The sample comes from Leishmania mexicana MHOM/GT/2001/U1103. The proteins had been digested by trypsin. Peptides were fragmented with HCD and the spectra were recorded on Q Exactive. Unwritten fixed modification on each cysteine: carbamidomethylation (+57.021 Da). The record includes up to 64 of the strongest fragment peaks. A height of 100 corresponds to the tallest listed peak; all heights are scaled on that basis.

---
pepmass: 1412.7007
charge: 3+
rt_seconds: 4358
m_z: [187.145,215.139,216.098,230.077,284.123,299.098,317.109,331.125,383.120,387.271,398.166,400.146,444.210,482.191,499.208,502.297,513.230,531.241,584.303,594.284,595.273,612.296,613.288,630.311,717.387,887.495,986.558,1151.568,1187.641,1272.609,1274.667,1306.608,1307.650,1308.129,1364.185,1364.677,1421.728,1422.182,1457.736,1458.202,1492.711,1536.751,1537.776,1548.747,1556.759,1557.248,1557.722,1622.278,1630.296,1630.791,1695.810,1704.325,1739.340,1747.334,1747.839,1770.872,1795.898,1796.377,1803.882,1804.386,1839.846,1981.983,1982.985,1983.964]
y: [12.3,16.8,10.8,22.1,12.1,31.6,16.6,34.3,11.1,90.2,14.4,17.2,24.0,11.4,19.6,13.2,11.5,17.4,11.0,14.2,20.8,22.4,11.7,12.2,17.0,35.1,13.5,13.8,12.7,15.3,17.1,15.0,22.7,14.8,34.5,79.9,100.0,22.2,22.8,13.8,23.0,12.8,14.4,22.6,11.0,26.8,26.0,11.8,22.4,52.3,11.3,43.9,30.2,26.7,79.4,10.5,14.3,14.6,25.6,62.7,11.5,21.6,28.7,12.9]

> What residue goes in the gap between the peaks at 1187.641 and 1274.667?
gap=87.026; residue=serine (S); residue mass=87.032

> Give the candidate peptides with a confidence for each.
* LTNDSVLSFFQAADLANQRYPNSFDFSSNVGLTNDLVR (confidence 0.99)

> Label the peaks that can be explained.
1421.728 = y13 | 387.271 = y3 | 1364.677 = y24^2+ isotope | 1747.839 = y31^2+ isotope | 1804.386 = y32^2+ isotope | 1630.791 = y29^2+ isotope | 887.495 = y8 | 1364.185 = y24^2+ | 331.125 = int. TND | 299.098 = int. NDS-H2O | 1982.985 = y18 isotope | 1557.248 = y28^2+ isotope | 1747.334 = y31^2+ | 1803.882 = y32^2+ | 444.210 = b4 | 1492.711 = y27^2+ | 1307.650 = y23^2+ | 612.296 = b6-H2O | 1630.296 = y29^2+ | 230.077 = int. ND | 1981.983 = y18 | 531.241 = b5 | 1274.667 = y12 | 717.387 = y6 | 215.139 = b2 | 317.109 = int. NDS | 986.558 = y9 | 502.297 = y4 | 1536.751 = y14 | 1187.641 = y11 | 187.145 = a2 | 630.311 = b6 | 613.288 = b6-NH3 | 513.230 = b5-H2O | 1556.759 = y28^2+ | 216.098 = int. TN | 1770.872 = y16

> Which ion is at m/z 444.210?
The peak at m/z 444.210 is assigned to b4, which represents the first 4 residues (LTND), charge 1+.

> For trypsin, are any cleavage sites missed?
Yes, 1: after R19.

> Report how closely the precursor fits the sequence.
Error in ppm: +5.7 (calculated m/z 1412.6926).

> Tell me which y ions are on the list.
y3, y4, y6, y8, y9, y11, y12, y13, y14, y16, y18, y23, y24, y27, y28, y29, y31 and y32.